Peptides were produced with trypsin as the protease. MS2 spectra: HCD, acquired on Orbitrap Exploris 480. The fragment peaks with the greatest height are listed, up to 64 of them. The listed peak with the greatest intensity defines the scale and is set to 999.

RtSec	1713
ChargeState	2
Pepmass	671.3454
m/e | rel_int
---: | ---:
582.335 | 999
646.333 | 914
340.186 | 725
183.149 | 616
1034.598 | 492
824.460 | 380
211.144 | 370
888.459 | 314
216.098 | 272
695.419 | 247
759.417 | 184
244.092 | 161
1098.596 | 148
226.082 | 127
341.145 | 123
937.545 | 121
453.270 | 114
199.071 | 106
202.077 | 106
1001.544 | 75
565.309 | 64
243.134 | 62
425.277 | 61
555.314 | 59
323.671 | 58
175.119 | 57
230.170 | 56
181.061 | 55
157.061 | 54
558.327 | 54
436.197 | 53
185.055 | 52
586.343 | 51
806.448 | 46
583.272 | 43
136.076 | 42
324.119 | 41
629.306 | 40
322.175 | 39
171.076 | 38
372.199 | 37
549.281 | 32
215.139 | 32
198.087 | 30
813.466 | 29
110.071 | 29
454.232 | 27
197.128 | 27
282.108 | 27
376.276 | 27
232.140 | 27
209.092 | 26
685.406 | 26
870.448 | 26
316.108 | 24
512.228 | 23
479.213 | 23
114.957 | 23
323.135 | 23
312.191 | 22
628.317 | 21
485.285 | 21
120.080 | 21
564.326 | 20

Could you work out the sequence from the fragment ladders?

The precursor ion (m/z 671.3454, charge 2+) has a neutral mass of 1340.676 Da.

Take water plus a proton (19.018) as the start and read the y series from the C-terminus:
y1 175.119: +156.101 = R
y2 232.140: +57.021 = G
y4 436.197: +204.057 = possibly G + M(+15.99) (order not shown)
y5 549.281: +113.084 = L/I
y6 646.333: +97.052 = P
y7 759.417: +113.084 = L/I
y8 888.459: +129.042 = E
y9 1001.544: +113.085 = L/I
y10 1098.596: +97.052 = P
MH+ exceeds the last y ion by 243.09, corresponding to possibly D + Q, or E + N, or G + W (order not shown)

With a proton (1.007) as the starting point, the b ladder from the N-terminus reads:
b2 244.092: +243.085 = possibly D + Q, or E + N, or G + W (order not shown)
b3 341.145: +97.053 = P
b4 454.232: +113.087 = L/I
b5 583.272: +129.040 = E

Partial sequence: [gap 243.085]PLELPL[gap 204.057]GR. Read L as L or I.

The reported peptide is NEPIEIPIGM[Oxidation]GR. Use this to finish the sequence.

243.085: NE, 243.086 by calculation
204.057: GM[Oxidation], 204.057 by calculation
Total: 1340.676 Da calculated, 1340.676 Da from the precursor.

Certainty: 0.99
Fragment ions: 175.119: y1 +R; 232.140: y2 +G; 436.197: y4 +GM[Oxidation]; 549.281: y5 +I; 646.333: y6 +P; 323.671: y6^2; 759.417: y7 +I; 888.459: y8 +E; 1001.544: y9 +I; 1098.596: y10 +P; 244.092: b2 +NE; 341.145: b3 +P; 454.232: b4 +I; 583.272: b5 +E; 372.199: y4-64; 485.285: y5-64; 582.335: y6-64; 629.306: y6-17; 695.419: y7-64; 824.460: y8-64; 870.448: y8-18; 937.545: y9-64; 1034.598: y10-64; 226.082: b2-18; 323.135: b3-18; 324.119: b3-17; 216.098: a2; 322.175: int(EPI-18); 340.186: int(EPI); 453.270: int(PIEI)